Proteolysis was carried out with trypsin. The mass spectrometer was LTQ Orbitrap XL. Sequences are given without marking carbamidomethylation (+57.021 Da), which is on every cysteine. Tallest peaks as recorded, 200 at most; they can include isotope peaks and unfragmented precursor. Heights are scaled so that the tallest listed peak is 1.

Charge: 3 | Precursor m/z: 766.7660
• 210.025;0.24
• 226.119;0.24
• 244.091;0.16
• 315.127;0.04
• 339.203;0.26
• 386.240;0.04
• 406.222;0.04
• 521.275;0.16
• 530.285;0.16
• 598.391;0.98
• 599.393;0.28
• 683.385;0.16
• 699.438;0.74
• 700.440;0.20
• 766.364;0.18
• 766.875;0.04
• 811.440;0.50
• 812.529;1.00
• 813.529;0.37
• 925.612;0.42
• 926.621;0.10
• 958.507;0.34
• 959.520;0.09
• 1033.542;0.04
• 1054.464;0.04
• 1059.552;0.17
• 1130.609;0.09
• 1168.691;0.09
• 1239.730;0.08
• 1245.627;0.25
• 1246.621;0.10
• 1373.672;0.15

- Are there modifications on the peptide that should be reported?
  The answer is no.

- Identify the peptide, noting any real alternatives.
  {"ALRDINQFTADQLLTPQIIK": "very strong"}

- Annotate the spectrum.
  226.119: internal PQ; 244.091: internal DQ; 315.127: internal ADQ; 339.203: internal PQI; 406.222: b7²⁺; 521.275: b9-H2O²⁺; 530.285: b9²⁺; 598.391: y5; 599.393: y5 13C; 683.385: b6; 699.438: y6; 700.440: y6 13C; 811.440: b7; 812.529: y7; 813.529: y7 13C; 925.612: y8; 926.621: y8 13C; 958.507: b8; 1059.552: b9; 1130.609: b10; 1168.691: y10; 1239.730: y11; 1245.627: b11; 1246.621: b11 13C; 1373.672: b12